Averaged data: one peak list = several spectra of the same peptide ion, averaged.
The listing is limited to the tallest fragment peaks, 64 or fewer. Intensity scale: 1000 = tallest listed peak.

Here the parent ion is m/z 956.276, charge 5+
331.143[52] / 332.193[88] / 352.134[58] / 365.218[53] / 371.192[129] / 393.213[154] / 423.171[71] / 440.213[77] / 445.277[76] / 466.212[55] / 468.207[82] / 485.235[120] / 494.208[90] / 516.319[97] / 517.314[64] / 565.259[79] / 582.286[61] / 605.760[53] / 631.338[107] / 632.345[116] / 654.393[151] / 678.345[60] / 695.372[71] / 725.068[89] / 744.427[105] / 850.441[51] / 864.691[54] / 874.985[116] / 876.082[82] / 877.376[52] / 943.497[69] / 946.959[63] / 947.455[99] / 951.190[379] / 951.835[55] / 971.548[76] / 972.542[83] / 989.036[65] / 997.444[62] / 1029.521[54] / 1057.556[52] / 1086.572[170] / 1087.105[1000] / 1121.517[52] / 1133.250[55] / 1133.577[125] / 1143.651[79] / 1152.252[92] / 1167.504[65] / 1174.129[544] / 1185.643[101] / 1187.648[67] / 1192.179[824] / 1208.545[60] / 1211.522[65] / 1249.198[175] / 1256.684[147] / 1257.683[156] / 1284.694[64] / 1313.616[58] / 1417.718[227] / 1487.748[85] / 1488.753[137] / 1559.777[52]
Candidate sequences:
#1 KPYPEM(ox)DM(ox)VSIGPTITGPHSPDEQVHIESVGHYWTLLTELLK | 60%
#2 something else | 40%
What each peak is: 1029.521 y27+++, 1133.250 y30+++, 1152.252 y31+++, 877.376 b7, 605.760 b10++, 1133.577 y30+++ iso1

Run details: Material from Escherichia coli was analysed. Dissociation method: HCD.